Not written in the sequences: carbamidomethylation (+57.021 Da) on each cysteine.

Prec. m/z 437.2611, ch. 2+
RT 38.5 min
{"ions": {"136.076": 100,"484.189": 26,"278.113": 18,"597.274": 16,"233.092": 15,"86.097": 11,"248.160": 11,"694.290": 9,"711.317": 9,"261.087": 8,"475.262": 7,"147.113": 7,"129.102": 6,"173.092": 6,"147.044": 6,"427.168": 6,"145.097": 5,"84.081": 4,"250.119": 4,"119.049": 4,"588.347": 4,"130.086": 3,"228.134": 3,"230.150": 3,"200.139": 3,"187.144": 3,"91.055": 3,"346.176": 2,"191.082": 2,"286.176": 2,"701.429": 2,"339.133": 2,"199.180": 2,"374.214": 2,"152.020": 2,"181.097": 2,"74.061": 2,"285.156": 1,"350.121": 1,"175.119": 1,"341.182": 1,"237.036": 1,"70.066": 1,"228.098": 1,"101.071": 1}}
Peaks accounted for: 175.119 (y1 +R); 374.214 (y4 +GAA); 475.262 (y5 +T); 588.347 (y6 +I); 701.429 (y7 +L); 173.092 (b2 +TA); 286.176 (b3 +L); 74.061 (a1); 145.097 (a2); 86.097 (imm(L/I))
Matches:
#1 TALITGAAR | 90%
Theoretical neutral mass: 872.5080 Da
Intensity explained: 13%
Backbone bonds with an ion: 5 of 8
Precursor neutral mass: 872.508 Da
Residues whose order the peaks leave open: T1-A2, G6-A8

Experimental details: Sample species: Segatella baroniae B14. The sample: strain: B14; material: cells; medium: M2-B. The proteins underwent trypsin digestion. The spectra come from Q Exactive HF, and fragmentation was by HCD.